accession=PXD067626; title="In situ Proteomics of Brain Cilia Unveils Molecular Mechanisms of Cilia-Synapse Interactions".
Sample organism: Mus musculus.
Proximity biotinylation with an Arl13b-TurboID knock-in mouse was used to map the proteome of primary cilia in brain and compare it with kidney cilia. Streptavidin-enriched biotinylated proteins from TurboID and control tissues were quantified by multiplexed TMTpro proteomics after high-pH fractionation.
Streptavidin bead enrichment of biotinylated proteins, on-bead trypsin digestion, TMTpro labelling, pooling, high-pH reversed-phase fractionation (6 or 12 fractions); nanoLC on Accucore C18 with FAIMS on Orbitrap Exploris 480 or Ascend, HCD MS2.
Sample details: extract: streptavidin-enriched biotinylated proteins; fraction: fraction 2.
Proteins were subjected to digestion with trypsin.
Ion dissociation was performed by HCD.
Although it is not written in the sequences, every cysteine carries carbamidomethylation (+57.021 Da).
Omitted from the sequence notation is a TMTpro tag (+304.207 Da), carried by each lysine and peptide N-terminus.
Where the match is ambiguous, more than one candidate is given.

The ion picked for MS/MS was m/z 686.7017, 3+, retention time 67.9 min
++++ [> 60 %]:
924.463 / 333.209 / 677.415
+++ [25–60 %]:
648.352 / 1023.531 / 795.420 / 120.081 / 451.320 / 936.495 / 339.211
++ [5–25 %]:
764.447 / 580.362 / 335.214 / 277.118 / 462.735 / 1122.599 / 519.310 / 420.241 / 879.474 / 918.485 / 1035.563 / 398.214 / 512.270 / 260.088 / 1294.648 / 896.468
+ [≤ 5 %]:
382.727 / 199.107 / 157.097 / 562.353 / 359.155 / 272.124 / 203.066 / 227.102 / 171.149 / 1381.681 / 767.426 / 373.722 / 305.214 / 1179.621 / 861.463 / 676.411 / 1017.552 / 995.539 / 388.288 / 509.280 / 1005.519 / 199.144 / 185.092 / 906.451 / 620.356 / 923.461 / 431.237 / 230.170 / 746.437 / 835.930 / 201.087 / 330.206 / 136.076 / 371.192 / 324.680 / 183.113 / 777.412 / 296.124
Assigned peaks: y1 +K = 451.320 | y2 +E = 580.362 | y3 +P = 677.415 | y3^2 = 339.211 | y4 +S = 764.447 | y4^2 = 382.727 | y5 +D = 879.474 | y6 +G = 936.495 | y7 +V = 1035.563 | b1 +D = 420.241 | b2 +V = 519.310 | b3 +E = 648.352 | b4 +F = 795.420 | b5 +E = 924.463 | b6 +V = 1023.531 | b7 +V = 1122.599 | b8 +G = 1179.621 | b9 +D = 1294.648 | b10 +S = 1381.681 | y2-H2O = 562.353 | y3-H2O^2 = 330.206 | y4-H2O = 746.437 | y4-H2O^2 = 373.722 | y5-H2O = 861.463 | y5-H2O^2 = 431.237 | y6-H2O = 918.485 | y7-H2O = 1017.552 | y7-H2O^2 = 509.280 | b4-H2O = 777.412 | b5-H2O = 906.451 | b6-H2O = 1005.519 | a3 = 620.356 | a4 = 767.426 | a5 = 896.468 | a6 = 995.539 | internal-VG = 157.097 | internal-VV-CO = 171.149 | internal-SP = 185.092 | internal-PE-CO = 199.107 | internal-VV = 199.144 | internal-DS = 203.066 | internal-PE = 227.102 | internal-GDS = 260.088 | internal-VGD = 272.124 | internal-EF = 277.118 | internal-VGDS = 359.155 | internal-VVGD = 371.192 | imm(F) = 120.081 | whole tag = 305.214
Putative peptide: DVEFEVVGDSPEK (confidence 0.99)
PTMs: only the fixed ones; Chemical formula: C79[13C]14H146N16[15N]4O31; Matched intensity: 82%; Bonds covered: 12 of 12; Source protein: SUMO-activating enzyme subunit 2 (Uba2, Q9Z1F9); Location: 539-551; Measured neutral mass: 2057.083 Da